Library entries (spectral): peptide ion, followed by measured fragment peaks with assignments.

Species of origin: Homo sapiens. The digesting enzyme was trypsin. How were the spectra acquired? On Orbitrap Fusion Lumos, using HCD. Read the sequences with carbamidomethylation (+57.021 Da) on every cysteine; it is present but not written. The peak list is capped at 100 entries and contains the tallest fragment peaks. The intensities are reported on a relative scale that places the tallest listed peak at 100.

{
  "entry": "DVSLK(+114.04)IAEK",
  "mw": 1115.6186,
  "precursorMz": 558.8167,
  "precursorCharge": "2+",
  "peak_list": [[105.809, 3], [110.071, 3], [120.081, 5], [123.704, 5], [129.067, 4], [129.102, 12, "y1-H2O"], [130.086, 6, "y1-NH3"], [134.248, 4], [136.076, 6], [145.805, 5], [147.112, 18, "y1"], [150.326, 4], [152.056, 12], [171.113, 5], [173.128, 12], [178.213, 56], [178.232, 11], [187.090, 7], [187.108, 100, "a2"], [215.102, 19, "b2"], [215.140, 10], [229.099, 18], [245.113, 18], [246.116, 23], [247.119, 26], [257.095, 10], [275.008, 6], [284.123, 10, "b3-H2O"], [299.452, 5], [302.134, 10, "b3"], [347.194, 11, "y3"], [385.154, 7], [389.249, 13], [427.266, 10, "int. K(+114.04)IA"], [442.766, 7, "y7-H2O^2+"], [443.262, 11, "y7-NH3^2+"], [451.770, 16, "y7^2+"], [460.278, 22, "y4"], [471.727, 7], [488.319, 7], [549.821, 8], [603.346, 8], [617.162, 6], [627.381, 7], [635.322, 7], [702.415, 31, "y5"], [732.385, 20], [815.501, 17, "y6"], [825.395, 7], [902.532, 86, "y7"]]
}
Reliability: 0.99

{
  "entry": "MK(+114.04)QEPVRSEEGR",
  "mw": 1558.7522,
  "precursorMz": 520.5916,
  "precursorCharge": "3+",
  "peak_list": [[133.889, 6], [135.433, 5], [136.075, 8], [149.044, 26], [167.055, 16], [169.134, 8], [178.206, 18], [178.226, 26], [232.140, 24, "y2"], [239.095, 8], [271.138, 13], [281.051, 29], [283.049, 15], [294.142, 21], [299.062, 85], [301.061, 43], [345.977, 17], [358.694, 7], [360.026, 9], [361.182, 9, "y3"], [395.203, 11], [415.043, 8], [416.038, 35], [417.033, 20], [427.243, 8], [456.251, 17], [465.244, 28, "y8^2+"], [469.034, 8], [476.905, 9], [482.251, 11], [482.574, 12], [483.248, 14, "b7-H2O^2+"], [498.599, 10], [498.932, 19], [501.253, 10], [501.587, 28], [508.197, 10], [510.228, 15], [529.764, 25, "y9^2+"], [567.253, 20], [576.294, 10], [584.801, 11], [585.298, 26], [585.792, 16], [587.280, 62], [593.795, 100, "y10^2+"], [714.865, 40, "y11^2+"], [723.355, 17], [723.870, 13], [730.312, 19], [923.365, 9], [1097.586, 10]]
}
Reliability: 0.99